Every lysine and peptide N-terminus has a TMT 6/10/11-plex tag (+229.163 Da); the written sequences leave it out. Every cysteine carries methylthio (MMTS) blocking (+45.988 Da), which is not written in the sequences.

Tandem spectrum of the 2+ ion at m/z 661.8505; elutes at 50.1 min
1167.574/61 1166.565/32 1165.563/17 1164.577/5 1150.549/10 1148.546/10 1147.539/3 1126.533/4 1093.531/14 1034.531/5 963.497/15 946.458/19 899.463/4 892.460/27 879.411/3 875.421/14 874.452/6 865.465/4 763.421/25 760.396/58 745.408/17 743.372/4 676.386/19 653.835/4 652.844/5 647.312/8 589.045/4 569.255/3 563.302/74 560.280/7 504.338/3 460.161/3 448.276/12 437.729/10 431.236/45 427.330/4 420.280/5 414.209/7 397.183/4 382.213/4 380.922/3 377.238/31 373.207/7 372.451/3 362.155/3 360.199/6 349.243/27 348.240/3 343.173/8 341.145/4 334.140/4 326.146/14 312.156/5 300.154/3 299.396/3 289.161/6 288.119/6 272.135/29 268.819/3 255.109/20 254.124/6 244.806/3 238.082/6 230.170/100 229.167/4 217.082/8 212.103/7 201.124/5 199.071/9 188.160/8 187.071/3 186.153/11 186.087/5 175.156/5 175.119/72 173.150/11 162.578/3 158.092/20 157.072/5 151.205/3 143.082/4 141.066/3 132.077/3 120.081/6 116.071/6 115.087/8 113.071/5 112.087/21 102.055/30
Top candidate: FADLSEAANR
ID confidence: 99%
Competing matches: none
Modifications: only the fixed ones | Formula: C54[13C]4H92N15[15N]O19 | Monoisotopic mass: 1321.6829 Da | Matched intensity: 68% | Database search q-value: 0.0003 | Protein: Vimentin (VIM, G1SWS9) | Taxon: Oryctolagus cuniculus | Measured neutral mass: 1321.686 Da | Residues the ladder does not order: none
Fragment annotation: immonium E 102.055 | immonium R-17 112.087 | int(AA-28) 115.087 | immonium F 120.081 | int(AA) 143.082 | y1-17 158.092 | y1 175.119 | int(AN) 186.087 | int(AD) 187.071 | int(SE-18) 199.071 | int(LS) 201.124 | int(SE) 217.082 | tag ion 230.170 | y2-17 272.135 | int(SEA) 288.119 | y2 289.161 | int(ADL) 300.154 | y3-17 343.173 | a1 349.243 | y3 360.199 | b1 377.238 | y4-17 414.209 | a2 420.280 | y4 431.236 | b2 448.276 | y5 560.280 | b3 563.302 | y6 647.312 | prec-18^2 652.844 | b4 676.386 | y7-17 743.372 | b5-18 745.408 | y7 760.396 | b5 763.421 | b6-18 874.452 | y8 875.421 | b6 892.460 | y9 946.458 | b7 963.497 | b8 1034.531

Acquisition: Organism(s): Oryctolagus cuniculus. Experimental condition: strain: New Zealand White; material: left ventricular myocardium; tmt channels: daunorubicin-treated and saline control, 3 animals each. Proteolysis was carried out with trypsin. Which instrument and fragmentation? Q Exactive and HCD.